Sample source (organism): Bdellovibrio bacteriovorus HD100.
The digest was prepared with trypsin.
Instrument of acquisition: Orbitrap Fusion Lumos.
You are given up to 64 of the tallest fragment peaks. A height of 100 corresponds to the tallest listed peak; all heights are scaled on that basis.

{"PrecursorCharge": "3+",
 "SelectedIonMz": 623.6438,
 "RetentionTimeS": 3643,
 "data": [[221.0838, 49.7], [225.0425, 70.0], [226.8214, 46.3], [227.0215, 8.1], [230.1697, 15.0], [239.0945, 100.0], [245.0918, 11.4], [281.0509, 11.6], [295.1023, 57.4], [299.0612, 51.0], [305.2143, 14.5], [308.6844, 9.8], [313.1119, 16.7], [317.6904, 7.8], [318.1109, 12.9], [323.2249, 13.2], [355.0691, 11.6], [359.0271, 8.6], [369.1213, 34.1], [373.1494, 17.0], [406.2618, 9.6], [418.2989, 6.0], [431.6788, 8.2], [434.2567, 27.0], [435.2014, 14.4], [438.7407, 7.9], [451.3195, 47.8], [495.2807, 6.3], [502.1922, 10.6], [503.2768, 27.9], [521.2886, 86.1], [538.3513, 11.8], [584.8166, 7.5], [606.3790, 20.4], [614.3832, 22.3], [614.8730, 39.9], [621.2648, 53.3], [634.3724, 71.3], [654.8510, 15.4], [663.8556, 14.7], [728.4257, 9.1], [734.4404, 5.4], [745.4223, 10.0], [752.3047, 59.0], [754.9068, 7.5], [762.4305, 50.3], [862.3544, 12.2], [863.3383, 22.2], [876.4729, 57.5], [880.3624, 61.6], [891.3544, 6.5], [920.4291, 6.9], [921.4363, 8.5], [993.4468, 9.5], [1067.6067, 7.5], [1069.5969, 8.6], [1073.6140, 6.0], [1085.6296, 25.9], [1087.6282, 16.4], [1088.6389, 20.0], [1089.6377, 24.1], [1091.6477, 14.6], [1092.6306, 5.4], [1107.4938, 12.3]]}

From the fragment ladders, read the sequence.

Precursor m/z 623.6438 at 3+ works out to 1867.910 Da neutral mass.

y ladder (C-terminus first), start = water + proton (19.018):
y? 435.2014: +416.1836 = a stretch of undetermined residues
y? 621.2648: +186.0634 = a gap (could be W, or A + D, or E + G, in either order)
y? 752.3047: +131.0399 = M
y? 880.3624: +128.0577 = Q
y? 993.4468: +113.0844 = L/I
y? 1107.4938: +114.0470 = N
Last y ion to MH+: 761.42 = a stretch of undetermined residues

The b series is read from the N-terminus and starts from a proton (1.007):
b1 434.2567: +433.2494 = E with the terminal +304.21
b2 521.2886: +87.0319 = S
b3 634.3724: +113.0838 = L/I
b4 762.4305: +128.0581 = Q
b5 876.4729: +114.0424 = N

Combined: [TMTpro]-ESLQNLQM(186.0634 Da)(416.1836 Da). These steps give only the mass of each gap. Read L as L or I.

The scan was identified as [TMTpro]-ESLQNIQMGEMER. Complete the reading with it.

Gap 186.0634 -> GE (186.064)
Gap 416.1836 -> MER (416.184)
The peptide's calculated mass is 1867.909 Da.

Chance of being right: 99%
Peak assignments:
m/z 435.2014: y3
m/z 621.2648: y5
m/z 752.3047: y6
m/z 880.3624: y7
m/z 993.4468: y8
m/z 1107.4938: y9
m/z 434.2567: b1
m/z 521.2886: b2
m/z 634.3724: b3
m/z 762.4305: b4
m/z 876.4729: b5
m/z 862.3544: y7-H2O
m/z 863.3383: y7-NH3
m/z 431.6788: y7-H2O 2+
m/z 503.2768: b2-H2O
m/z 406.2618: a1
m/z 606.3790: a3
m/z 734.4404: a4
m/z 318.1109: MGE internal
m/z 305.2143: cleaved tag